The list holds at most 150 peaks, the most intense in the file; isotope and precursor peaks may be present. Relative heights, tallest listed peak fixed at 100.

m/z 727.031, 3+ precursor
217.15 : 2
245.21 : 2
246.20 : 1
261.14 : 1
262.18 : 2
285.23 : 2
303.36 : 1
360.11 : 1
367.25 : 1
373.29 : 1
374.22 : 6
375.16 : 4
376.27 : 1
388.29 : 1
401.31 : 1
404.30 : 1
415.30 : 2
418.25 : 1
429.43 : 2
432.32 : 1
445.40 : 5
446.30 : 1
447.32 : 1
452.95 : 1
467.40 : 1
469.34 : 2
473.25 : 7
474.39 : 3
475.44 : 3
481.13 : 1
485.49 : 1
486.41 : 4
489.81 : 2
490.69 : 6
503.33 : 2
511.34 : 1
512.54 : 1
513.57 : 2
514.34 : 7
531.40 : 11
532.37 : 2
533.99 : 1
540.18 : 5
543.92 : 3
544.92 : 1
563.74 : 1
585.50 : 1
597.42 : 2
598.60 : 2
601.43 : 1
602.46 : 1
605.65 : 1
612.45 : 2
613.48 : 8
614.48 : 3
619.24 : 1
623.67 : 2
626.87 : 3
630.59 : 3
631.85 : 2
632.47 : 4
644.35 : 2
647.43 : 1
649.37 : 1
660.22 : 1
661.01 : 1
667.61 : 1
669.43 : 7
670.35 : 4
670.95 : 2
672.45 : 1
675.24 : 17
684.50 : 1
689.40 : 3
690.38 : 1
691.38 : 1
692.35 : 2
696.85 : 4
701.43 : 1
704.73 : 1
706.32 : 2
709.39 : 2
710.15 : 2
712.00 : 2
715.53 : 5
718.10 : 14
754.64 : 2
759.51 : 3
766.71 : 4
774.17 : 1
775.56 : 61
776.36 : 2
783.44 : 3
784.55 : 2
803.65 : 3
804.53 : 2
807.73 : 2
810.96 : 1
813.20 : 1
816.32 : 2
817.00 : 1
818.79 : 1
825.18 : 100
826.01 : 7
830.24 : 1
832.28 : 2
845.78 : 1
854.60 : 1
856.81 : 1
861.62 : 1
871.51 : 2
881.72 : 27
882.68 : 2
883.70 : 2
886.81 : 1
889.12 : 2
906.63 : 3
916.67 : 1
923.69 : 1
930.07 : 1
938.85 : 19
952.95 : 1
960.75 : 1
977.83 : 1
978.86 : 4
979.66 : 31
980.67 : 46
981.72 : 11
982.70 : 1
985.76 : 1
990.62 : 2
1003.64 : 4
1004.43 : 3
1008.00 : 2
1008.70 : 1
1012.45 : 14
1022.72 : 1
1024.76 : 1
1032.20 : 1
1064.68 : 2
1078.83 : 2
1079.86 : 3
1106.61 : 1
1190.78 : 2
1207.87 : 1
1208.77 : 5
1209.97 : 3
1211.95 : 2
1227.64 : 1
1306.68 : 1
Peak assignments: {"631.85": "y13^2", "689.40": "y14^2 +D", "718.10": "y15^2 +G", "775.56": "y16^2 +N(deam)", "825.18": "y17^2 +V", "881.72": "y18^2 +L", "938.85": "y19^2 +N", "1012.45": "y20^2 +F", "675.24": "y20^3", "531.40": "b5", "612.45": "b6-H2O", "532.37": "b5 M+1"}
Hits:
- GVFNLVN(deam)GDGAGVGNPLSEHPK (confidence 65%)
- GVFNLVNGDGAGVGN(deam)PLSEHPK (confidence 30%)
Localization is not certain.
Taxon: Staphylococcus aureus

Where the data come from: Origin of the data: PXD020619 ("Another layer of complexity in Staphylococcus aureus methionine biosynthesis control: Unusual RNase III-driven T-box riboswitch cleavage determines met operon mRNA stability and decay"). The origin of the sample is Staphylococcus aureus subsp. aureus str. Newman. Proteins were cut into peptides with trypsin. Peptide fragmentation: CID. Fragments were measured at unit resolution, so match them within 0.5 m/z.